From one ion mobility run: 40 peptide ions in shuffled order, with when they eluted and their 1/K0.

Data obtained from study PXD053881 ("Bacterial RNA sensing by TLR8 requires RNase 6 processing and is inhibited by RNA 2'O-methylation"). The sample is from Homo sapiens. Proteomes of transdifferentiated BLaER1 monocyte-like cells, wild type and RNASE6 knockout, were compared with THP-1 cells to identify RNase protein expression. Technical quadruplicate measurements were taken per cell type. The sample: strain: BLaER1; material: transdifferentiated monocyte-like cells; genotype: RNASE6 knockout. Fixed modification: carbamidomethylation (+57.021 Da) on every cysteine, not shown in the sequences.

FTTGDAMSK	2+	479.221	13.5	0.799
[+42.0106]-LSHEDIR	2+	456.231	12.8	0.835
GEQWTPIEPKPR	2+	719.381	31.7	1.007
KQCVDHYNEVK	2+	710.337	6.1	0.950
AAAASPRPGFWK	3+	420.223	23.9	0.721
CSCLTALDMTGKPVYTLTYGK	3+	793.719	71.1	0.932
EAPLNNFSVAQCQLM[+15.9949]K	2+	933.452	58.0	1.120
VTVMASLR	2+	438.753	32.0	0.800
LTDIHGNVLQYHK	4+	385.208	27.1	0.730
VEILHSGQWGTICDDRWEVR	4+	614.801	67.0	0.869
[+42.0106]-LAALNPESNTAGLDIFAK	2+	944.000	85.6	1.135
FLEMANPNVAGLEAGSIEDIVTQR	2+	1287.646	87.5	1.353
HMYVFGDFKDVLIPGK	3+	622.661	75.7	0.916
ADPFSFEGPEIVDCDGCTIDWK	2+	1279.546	85.4	1.276
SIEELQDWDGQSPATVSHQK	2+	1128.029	52.2	1.236
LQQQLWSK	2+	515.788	28.2	0.875
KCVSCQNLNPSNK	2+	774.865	8.0	1.003
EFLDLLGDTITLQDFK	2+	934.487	92.9	1.145
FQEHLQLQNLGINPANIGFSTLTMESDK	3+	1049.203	86.2	1.072
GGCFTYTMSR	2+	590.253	31.8	0.895
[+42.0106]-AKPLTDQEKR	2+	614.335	8.1	0.923
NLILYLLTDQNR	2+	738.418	87.3	1.005
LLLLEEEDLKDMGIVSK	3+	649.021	79.7	0.894
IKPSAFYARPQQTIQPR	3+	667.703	56.9	0.903
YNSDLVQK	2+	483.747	12.9	0.830
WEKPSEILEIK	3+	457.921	57.4	0.809
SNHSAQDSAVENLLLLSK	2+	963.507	68.9	1.159
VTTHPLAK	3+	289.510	5.7	0.680
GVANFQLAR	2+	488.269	34.5	0.830
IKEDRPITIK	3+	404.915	11.1	0.743
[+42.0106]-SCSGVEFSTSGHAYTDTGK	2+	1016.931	34.6	1.196
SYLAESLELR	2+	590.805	59.3	0.907
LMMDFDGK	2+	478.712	46.4	0.792
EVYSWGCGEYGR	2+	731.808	43.8	0.962
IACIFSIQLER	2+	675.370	76.2	0.956
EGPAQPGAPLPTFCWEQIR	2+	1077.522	80.7	1.190
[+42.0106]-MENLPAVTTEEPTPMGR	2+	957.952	77.1	1.189
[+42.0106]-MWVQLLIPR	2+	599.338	94.9	0.899
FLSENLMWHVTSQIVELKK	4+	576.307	82.8	0.813
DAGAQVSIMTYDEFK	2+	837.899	71.2	1.064